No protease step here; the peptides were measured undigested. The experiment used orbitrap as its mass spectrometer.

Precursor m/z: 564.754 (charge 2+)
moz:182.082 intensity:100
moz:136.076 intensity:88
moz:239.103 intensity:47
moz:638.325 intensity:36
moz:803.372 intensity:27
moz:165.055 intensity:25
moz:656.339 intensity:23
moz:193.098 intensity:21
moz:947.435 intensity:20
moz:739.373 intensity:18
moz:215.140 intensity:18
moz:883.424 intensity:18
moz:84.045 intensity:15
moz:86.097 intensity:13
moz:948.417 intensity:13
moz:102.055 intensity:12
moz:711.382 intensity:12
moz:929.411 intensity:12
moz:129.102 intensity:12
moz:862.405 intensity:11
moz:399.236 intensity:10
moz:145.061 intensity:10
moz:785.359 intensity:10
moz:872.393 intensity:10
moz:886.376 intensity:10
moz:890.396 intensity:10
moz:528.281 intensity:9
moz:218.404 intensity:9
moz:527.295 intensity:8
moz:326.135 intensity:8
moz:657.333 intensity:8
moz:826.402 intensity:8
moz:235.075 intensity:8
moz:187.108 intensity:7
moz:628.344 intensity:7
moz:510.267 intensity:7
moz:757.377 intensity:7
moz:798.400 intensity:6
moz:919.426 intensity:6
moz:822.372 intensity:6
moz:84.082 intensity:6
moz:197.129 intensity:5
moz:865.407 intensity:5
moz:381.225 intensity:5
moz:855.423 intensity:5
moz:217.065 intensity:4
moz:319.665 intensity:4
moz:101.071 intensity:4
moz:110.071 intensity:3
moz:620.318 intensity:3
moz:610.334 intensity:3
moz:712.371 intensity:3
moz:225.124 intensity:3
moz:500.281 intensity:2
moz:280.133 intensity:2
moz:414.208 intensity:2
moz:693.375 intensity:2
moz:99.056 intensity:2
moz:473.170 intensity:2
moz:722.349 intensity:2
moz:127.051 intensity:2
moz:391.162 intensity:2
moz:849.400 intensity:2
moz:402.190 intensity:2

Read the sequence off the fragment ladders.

Precursor: m/z 564.754; charge: 2+; neutral mass: 1127.493 Da.

Reading from the C-terminal end, the y series starts at water plus a proton (19.018):
y1 182.082: +163.064 = Y
y2 239.103: +57.021 = G
y3 326.135: +87.032 = S
y4 473.170: +147.035 = M(+15.99)
y 886.376: +413.206 = an open gap
Step from the last y ion to MH+: 242.12 = possibly E + L/I, or K + N

Stepping through the b ions from the N-terminus, beginning from a proton (1.007):
b 399.236: +398.229 = an open gap
b 528.281: +129.045 = E
b 656.339: +128.058 = Q
b 803.372: +147.033 = M(+15.99)
b 890.396: +87.024 = S
b 947.435: +57.039 = G
End of the b ladder to MH+ - H2O: 163.06 = Y

Across the two ladders, b 399.236 to the complement of y 886.376: 156.10 = R

Reading, N- to C-terminus: (242.12 Da)REQM[Oxidation]SGY (unresolved stretches are given as masses).

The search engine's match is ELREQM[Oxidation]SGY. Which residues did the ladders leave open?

242.12: EL, 242.127 by calculation
The whole peptide comes to 1127.492 Da, against 1127.493 measured.

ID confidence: 0.99
Peak assignments: Imm-E-H2O = 84.045 | Imm-L/I = 86.097 | Imm-Q = 101.071 | a1 = 102.055 | internal SG-H2O = 127.051 | Imm-Y = 136.076 | internal SG = 145.061 | y1 = 182.082 | a2 = 215.140 | internal M[Oxidation]S-H2O = 217.065 | b2-H2O = 225.124 | internal M[Oxidation]S = 235.075 | y2 = 239.103 | b5-H2O²⁺ = 319.665 | y3 = 326.135 | b3-H2O = 381.225 | b3 = 399.236 | b6²⁺ = 402.190 | internal REQ = 414.208 | y4 = 473.170 | a4 = 500.281 | b4-H2O = 510.267 | internal LREQ = 527.295 | b4 = 528.281 | a5 = 628.344 | b5-H2O = 638.325 | b5 = 656.339 | b6-CH4SO = 739.373 | b6-H2O = 785.359 | b6 = 803.372 | y7-CH4SO = 822.372 | b7-CH4SO = 826.402 | a7 = 862.405 | b7-H2O = 872.393 | b8-CH4SO = 883.424 | y7 = 886.376 | b7 = 890.396 | a8 = 919.426 | b8-H2O = 929.411 | b8 = 947.435